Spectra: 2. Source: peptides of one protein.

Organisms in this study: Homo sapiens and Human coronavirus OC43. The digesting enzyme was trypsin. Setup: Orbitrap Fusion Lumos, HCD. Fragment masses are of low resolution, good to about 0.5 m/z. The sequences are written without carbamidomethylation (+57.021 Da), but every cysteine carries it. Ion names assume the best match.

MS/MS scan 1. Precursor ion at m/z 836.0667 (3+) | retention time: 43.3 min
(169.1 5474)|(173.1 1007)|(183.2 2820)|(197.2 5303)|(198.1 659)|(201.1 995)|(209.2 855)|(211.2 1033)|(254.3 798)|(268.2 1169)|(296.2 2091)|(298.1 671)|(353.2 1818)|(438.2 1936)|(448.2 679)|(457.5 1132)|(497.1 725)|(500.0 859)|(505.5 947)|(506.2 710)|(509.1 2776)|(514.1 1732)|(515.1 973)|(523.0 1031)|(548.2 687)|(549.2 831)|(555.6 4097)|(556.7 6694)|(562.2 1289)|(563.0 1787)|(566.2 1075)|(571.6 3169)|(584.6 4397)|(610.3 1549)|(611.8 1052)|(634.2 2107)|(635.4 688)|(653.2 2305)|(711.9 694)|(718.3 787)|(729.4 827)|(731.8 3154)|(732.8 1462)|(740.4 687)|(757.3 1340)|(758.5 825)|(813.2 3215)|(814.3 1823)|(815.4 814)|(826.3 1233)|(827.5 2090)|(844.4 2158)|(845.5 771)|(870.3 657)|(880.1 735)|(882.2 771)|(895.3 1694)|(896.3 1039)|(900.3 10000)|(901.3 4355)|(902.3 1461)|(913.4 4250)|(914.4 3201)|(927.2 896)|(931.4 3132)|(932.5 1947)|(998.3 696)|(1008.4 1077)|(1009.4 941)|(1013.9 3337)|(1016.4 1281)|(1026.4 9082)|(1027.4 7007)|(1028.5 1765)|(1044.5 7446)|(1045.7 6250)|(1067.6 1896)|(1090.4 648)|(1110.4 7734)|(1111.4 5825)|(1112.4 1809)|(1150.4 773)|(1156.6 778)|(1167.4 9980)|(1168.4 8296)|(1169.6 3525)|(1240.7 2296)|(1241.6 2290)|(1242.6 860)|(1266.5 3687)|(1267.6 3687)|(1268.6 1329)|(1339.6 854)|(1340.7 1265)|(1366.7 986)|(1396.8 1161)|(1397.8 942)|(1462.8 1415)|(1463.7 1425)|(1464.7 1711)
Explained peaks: [(173.1, "a2"), (201.1, "b2"), (298.1, "b3-NH3"), (438.2, "y3"), (509.1, "b5"), (548.2, "y4-H2O"), (549.2, "y4-NH3"), (555.6, "y9²⁺"), (562.2, "b11-H2O²⁺"), (566.2, "y4"), (571.6, "b11²⁺"), (610.3, "b6"), (611.8, "b12-H2O²⁺"), (634.2, "y11²⁺"), (653.2, "y5"), (729.4, "a7"), (731.8, "y13²⁺"), (740.4, "b7-NH3"), (757.3, "b7"), (758.5, "b7 iso1"), (813.2, "y6"), (814.3, "y6 iso1"), (826.3, "b8-H2O"), (844.4, "b8"), (845.5, "b8 iso1"), (882.2, "y7-H2O"), (900.3, "y7"), (901.3, "y7 iso1"), (913.4, "b9-H2O"), (914.4, "b9-H2O iso1"), (931.4, "b9"), (932.5, "b9 iso1"), (1044.5, "b10"), (1110.4, "y9"), (1111.4, "y9 iso1"), (1150.4, "y10-NH3"), (1167.4, "y10"), (1168.4, "y10 iso1"), (1240.7, "b12"), (1266.5, "y11"), (1267.6, "y11 iso1"), (1339.6, "b13"), (1396.8, "b14"), (1397.8, "b14 iso1"), (1462.8, "y13"), (1463.7, "y13 iso1")]
Best match: TVNGHTFSSIPVVGPISCSQCMK (firm)

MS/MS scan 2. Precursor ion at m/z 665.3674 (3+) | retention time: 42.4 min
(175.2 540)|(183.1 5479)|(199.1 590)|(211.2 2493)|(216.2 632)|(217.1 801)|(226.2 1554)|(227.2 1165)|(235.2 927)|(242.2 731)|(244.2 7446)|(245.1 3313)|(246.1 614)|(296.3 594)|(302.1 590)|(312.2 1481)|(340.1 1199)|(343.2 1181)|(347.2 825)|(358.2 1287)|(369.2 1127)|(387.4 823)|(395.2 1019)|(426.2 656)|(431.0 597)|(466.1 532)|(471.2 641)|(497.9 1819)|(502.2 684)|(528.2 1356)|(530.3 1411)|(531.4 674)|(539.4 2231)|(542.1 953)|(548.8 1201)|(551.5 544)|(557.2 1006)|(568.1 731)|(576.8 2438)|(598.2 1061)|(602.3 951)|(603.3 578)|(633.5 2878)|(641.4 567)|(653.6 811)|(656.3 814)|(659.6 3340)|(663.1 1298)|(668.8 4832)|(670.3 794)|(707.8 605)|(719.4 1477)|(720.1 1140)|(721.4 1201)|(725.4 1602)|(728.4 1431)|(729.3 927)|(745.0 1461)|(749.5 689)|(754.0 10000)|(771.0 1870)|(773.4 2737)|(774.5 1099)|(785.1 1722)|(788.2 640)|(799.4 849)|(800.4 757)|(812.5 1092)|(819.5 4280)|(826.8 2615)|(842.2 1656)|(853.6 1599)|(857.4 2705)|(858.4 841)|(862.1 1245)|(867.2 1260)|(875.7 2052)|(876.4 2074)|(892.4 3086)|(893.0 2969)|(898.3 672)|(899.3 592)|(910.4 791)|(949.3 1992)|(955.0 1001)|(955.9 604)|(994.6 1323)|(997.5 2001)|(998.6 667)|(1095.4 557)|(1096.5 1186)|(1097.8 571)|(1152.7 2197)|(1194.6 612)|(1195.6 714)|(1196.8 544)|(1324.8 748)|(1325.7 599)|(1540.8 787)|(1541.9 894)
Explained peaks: [(183.1, "a2"), (211.2, "b2"), (226.2, "y2-H2O"), (244.2, "y2"), (312.2, "b3"), (343.2, "y3"), (387.4, "y7²⁺"), (426.2, "b4"), (539.4, "y5"), (548.8, "y10²⁺"), (557.2, "b5"), (598.2, "y11²⁺"), (602.3, "b11-H2O²⁺"), (659.6, "p-H2O³⁺"), (663.1, "y12²⁺"), (670.3, "b6"), (719.4, "y13²⁺ or b13-H2O²⁺"), (728.4, "b13²⁺"), (773.4, "y7"), (774.5, "y7 iso1"), (785.1, "y14²⁺"), (799.4, "b7"), (826.8, "b15²⁺"), (842.2, "y15²⁺"), (867.2, "b16-H2O²⁺"), (876.4, "b16²⁺"), (892.4, "y16²⁺"), (910.4, "y8"), (949.3, "y17²⁺"), (997.5, "y9 or b9"), (1096.5, "y10"), (1195.6, "y11"), (1196.8, "y11 iso1"), (1324.8, "y12"), (1325.7, "y12 iso1")]
Best match: PLTNMLEVVSHPHPVVPK (firm)

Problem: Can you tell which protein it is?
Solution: A-kinase anchor protein 13 (AKAP13, Q12802, Homo sapiens).